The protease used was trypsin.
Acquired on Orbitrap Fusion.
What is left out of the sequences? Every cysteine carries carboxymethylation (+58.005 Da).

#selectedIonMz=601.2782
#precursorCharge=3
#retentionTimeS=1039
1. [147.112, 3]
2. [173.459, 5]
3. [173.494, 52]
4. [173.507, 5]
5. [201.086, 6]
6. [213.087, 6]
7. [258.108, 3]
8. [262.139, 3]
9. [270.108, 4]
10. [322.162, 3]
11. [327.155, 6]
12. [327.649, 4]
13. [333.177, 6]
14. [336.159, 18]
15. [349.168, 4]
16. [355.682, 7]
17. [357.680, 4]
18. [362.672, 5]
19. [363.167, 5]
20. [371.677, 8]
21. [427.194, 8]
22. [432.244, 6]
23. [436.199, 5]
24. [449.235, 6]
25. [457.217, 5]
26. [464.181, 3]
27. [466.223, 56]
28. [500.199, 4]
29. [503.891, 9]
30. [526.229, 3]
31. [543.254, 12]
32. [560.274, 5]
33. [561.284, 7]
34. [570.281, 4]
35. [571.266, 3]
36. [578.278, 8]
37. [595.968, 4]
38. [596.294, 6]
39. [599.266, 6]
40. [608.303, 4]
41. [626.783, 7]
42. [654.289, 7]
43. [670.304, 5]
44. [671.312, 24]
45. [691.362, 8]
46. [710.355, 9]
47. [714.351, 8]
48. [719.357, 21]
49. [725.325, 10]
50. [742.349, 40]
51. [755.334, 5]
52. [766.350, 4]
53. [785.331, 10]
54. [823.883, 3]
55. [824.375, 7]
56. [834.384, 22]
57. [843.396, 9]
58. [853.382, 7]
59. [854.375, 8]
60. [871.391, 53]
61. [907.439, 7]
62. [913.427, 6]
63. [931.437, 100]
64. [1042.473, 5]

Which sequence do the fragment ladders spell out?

Precursor record: m/z 601.2782 | charge 3+ | neutral mass 1800.813 Da.

y ions, from the C-terminus, starting at water plus a proton (19.018):
y1 147.112: +128.094 = K
y2 262.139: +115.027 = D
y3 333.177: +71.038 = A
y4 432.244: +99.067 = V
y5 561.284: +129.040 = E
y7 719.357: +158.073 = maybe A + S, or G + T; order not shown
y8 834.384: +115.027 = D
y9 931.437: +97.053 = P
Remainder from the last y ion to MH+: 870.38 = a gap, not read here

b ladder from the N-terminus, baseline proton = 1.007:
b ion 543.254: +542.247 = a gap, not read here
b ion 671.312: +128.058 = Q
b ion 742.349: +71.037 = A
b ion 871.391: +129.042 = E

That gives <542.247>QAEPD<158.073>EVADK; these steps do not settle the rest.

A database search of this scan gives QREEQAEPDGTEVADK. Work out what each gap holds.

- QREE: calculated 542.245, observed 542.247
- GT: calculated 158.069, observed 158.073
The peptide's calculated mass is 1800.813 Da.

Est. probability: 99%
Interpreted peaks: 147.112 is y1, 201.086 is internal AE, 213.087 is internal PD, 258.108 is internal EQ, 262.139 is y2, 270.108 is internal PDG, 327.155 is b5-H2O^2, 327.649 is b5-NH3^2, 333.177 is y3, 336.159 is b5^2, 362.672 is b6-H2O^2, 363.167 is b6-NH3^2, 371.677 is b6^2, 427.194 is b7-H2O^2, 432.244 is y4, 436.199 is b7^2, 457.217 is y9-H2O^2, 466.223 is y9^2, 500.199 is internal PDGTE, 526.229 is b4-NH3, 543.254 is b4, 561.284 is y5, 599.266 is internal PDGTEV, 654.289 is b5-NH3, 671.312 is b5, 714.351 is a6, 719.357 is y7, 725.325 is b6-NH3, 742.349 is b6, 834.384 is y8, 843.396 is a7, 853.382 is b7-H2O, 871.391 is b7, 913.427 is y9-H2O, 931.437 is y9, 1042.473 is y10-H2O